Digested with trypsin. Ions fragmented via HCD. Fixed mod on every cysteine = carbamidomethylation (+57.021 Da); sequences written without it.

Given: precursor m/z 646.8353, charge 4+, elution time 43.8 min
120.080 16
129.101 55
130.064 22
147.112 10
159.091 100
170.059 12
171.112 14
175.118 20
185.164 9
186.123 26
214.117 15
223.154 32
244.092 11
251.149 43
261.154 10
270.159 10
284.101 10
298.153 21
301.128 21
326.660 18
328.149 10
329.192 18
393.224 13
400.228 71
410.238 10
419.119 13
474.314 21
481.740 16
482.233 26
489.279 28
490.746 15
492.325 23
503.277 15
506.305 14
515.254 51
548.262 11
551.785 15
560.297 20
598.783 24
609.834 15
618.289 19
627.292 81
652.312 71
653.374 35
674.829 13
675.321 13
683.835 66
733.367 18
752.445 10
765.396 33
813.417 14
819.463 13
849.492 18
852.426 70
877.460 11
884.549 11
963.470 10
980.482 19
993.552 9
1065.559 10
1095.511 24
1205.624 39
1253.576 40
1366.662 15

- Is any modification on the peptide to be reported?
  No.

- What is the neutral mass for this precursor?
  2583.312 Da, where the mass equals 4 times (m/z − 1.00728).

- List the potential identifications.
  HLKLPTEWNVLGTDQSLHDAGPR (prob. 0.99)

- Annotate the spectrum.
  y1+ +R 175.12, y3+ +GP 329.19, y4+ +A 400.23, y5+ +D 515.25, y6+ +H 652.31, y6++ 326.66, y7+ +L 765.40, y8+ +S 852.43, y9+ +Q 980.48, y9++ 490.75, y10+ +D 1095.51, y10++ 548.26, y11++ +T 598.78, y12+ +G 1253.58, y12++ 627.29, y13+ +L 1366.66, y13++ 683.84, y14++ +V 733.37, b2+ +HL 251.15, b4+ +KL 492.33, b7+ +PTE 819.46, b7++ 410.24, b8++ +W 503.28, b9++ +N 560.30, b10++ +V 609.83, y9-H2O++ 481.74, y9-NH3++ 482.23, y12-H2O++ 618.29, y13-H2O++ 674.83, y13-NH3++ 675.32, b4-H2O+ 474.31, b9-NH3++ 551.79, a2+ 223.15, internal-LG 171.11, internal-NV-CO 186.12, internal-NV 214.12, internal-DQ 244.09, internal-WN 301.13, internal-PTE 328.15, imm(W) 159.09
Looks chimeric with: WKYEKPDGSPVFIAFR, 3+, precursor 647.34. Ions: y3+ 393.22, y4+ 506.31, y5+ 653.37, y6+ 752.45, y7+ 849.49, y9+ 993.55, y11+ 1205.62